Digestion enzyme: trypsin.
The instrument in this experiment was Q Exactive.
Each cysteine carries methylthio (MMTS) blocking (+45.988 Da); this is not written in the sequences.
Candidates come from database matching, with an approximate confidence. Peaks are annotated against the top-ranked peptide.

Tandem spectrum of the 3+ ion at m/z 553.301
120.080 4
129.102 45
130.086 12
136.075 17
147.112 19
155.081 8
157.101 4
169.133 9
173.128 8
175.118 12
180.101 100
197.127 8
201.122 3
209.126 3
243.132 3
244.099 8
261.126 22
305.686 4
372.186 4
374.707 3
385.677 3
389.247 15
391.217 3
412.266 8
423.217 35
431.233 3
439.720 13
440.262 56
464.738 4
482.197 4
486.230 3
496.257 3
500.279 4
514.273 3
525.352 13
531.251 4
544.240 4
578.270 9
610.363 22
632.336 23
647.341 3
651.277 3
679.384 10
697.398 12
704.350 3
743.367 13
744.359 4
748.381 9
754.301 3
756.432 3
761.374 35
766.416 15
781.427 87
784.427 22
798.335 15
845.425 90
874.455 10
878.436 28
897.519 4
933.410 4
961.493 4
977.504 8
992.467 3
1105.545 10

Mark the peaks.
y1-18 at 129.102; y1-17 at 130.086; y1 at 147.112; b6^2+ at 305.686; y5-18^2+ at 372.186; y2 at 389.247; a4 at 412.266; b4 at 440.262; internal-NEK[GG] at 486.230; y3-18 at 500.279; b6 at 610.363; y4 at 632.336; b7-18 at 679.384; b7 at 697.398; y5-18 at 743.367; y5-17 at 744.359; a8 at 756.432; y5 at 761.374; b8-18 at 766.416; b8 at 784.427; y6 at 874.455; b9 at 897.519; y7 at 961.493; y9 at 1105.545

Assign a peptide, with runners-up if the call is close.
RSPVIGSSLENEK[GG]K
Posterior probability: 0.90

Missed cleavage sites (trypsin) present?
The missed-cleavage count is 1, with no cut after R1.

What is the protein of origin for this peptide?
Purine-cytosine permease FCY2 (FCY2, P17064), residues 17 to 30.

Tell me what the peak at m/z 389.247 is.
Ion: y2. m/z: 389.247. Corresponds to the last 2 residues (KK), charge 1+.

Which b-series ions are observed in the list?
b4, b6, b7, b8 and b9.